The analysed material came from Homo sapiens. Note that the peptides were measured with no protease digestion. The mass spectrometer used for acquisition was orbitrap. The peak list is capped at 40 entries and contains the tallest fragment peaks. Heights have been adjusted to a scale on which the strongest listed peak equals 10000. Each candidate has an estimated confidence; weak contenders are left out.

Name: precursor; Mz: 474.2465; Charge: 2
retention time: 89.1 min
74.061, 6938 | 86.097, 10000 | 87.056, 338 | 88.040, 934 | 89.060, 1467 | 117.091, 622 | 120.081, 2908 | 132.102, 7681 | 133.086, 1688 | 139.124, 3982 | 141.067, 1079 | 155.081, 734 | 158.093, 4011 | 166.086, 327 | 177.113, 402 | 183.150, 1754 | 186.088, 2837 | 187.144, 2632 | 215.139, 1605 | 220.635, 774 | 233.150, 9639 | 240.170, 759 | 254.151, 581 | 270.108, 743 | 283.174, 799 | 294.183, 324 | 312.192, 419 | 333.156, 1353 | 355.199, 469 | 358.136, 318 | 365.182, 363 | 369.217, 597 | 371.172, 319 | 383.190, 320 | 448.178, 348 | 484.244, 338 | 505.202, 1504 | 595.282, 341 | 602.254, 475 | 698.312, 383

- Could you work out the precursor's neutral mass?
  Neutral mass: 946.478 Da; formula: (m/z − 1.00728) × 2.

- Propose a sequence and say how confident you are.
  NAFDGPITI [99%]

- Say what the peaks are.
  imm(L/I) 86.10
y2 233.15
y1 132.10
imm(T) 74.06
a2 158.09
imm(F) 120.08
b2 186.09
y2-18 215.14
b5 505.20
b3 333.16
imm(D) 88.04
int. DGP 270.11
int. GP 155.08
b6 602.25
int. PIT 312.19
b7-17 698.31
b4 448.18
a1 87.06
int. PIT-18 294.18
int. DGPI 383.19

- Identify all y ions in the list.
  y1 and y2.

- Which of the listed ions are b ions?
  b2, b3, b4, b5 and b6.